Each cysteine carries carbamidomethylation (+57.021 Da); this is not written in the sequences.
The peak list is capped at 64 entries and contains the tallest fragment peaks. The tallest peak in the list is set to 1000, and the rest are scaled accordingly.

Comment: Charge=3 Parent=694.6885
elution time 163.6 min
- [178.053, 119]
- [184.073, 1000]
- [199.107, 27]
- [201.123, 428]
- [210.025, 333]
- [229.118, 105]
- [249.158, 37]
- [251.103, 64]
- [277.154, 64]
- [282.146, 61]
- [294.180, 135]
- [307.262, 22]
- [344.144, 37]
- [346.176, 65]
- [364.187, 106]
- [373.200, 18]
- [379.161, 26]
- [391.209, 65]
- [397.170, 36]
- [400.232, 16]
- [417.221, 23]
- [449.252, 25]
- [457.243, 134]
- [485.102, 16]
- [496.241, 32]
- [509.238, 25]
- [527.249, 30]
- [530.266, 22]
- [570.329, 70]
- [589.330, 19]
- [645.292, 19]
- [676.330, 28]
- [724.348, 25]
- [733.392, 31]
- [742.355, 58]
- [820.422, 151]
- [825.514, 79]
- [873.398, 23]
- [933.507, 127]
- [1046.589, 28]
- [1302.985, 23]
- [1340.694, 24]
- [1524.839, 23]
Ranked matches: {"DLDPTTVMYLLSYIYFK": "near certain"}
Modifications: none
Molecular formula: C100H148N18O28S
Share of listed intensity explained: 44%
Bond coverage: 11 of 16
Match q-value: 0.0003
Fragment annotation:
- [178.053, 119] [unknown]
- [184.073, 1000] [unknown]
- [199.107, 27] [unknown]
- [201.123, 428] [a(2)]
- [210.025, 333] [unknown]
- [229.118, 105] [b(2)]
- [249.158, 37] [unknown]
- [251.103, 64] [unknown]
- [277.154, 64] [y(2)-NH3]
- [282.146, 61] [unknown]
- [294.180, 135] [y(2)]
- [307.262, 22] [unknown]
- [344.144, 37] [b(3)]
- [346.176, 65] [internal-LSY-H2O]
- [364.187, 106] [internal-LSY]
- [373.200, 18] [unknown]
- [379.161, 26] [unknown]
- [391.209, 65] [unknown]
- [397.170, 36] [unknown]
- [400.232, 16] [unknown]
- [417.221, 23] [unknown]
- [449.252, 25] [unknown]
- [457.243, 134] [y(3)]
- [485.102, 16] [unknown]
- [496.241, 32] [unknown]
- [509.238, 25] [unknown]
- [527.249, 30] [internal-SYIY]
- [530.266, 22] [internal-PTTVM]
- [570.329, 70] [y(4)]
- [589.330, 19] [unknown]
- [645.292, 19] [unknown]
- [676.330, 28] [unknown]
- [724.348, 25] [b(7)-H2O]
- [733.392, 31] [y(5)]
- [742.355, 58] [b(7)]
- [820.422, 151] [y(6)]
- [825.514, 79] [unknown]
- [873.398, 23] [b(8)]
- [933.507, 127] [y(7)]
- [1046.589, 28] [y(8)]
- [1302.985, 23] [unknown]
- [1340.694, 24] [y(10)]
- [1524.839, 23] [unknown]

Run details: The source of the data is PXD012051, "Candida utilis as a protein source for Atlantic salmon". The sample was prepared from Salmo salar. The sample: material: blood plasma. Protease for the digest: trypsin. For these measurements the instrument was Q Exactive.